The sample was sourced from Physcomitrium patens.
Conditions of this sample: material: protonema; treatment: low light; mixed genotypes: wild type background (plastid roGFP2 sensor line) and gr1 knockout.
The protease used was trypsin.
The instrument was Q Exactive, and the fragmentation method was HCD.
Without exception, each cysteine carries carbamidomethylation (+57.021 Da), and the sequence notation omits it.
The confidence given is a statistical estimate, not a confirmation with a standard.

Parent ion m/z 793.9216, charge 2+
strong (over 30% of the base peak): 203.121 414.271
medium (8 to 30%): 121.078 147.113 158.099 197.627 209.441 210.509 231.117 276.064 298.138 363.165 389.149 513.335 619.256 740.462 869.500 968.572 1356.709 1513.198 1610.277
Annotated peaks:
- y4, 414.271
- a2, 203.121
- y8, 740.462
- b5, 619.256
- y10, 968.572
- y9, 869.500
- internal DC, 276.064
- y13, 1356.709
- b2, 231.117
- y5, 513.335
- internal DCL, 389.149
- y1, 147.113
Assignment: MVDCLVEGGIVPGIK - very high
Modified residues: only the fixed ones | Explained intensity: 77% | Bonds covered: 7 of 14 | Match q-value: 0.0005 | Residues whose order the peaks leave open: M1-V2, D3-L5, G8-I10, P12-I14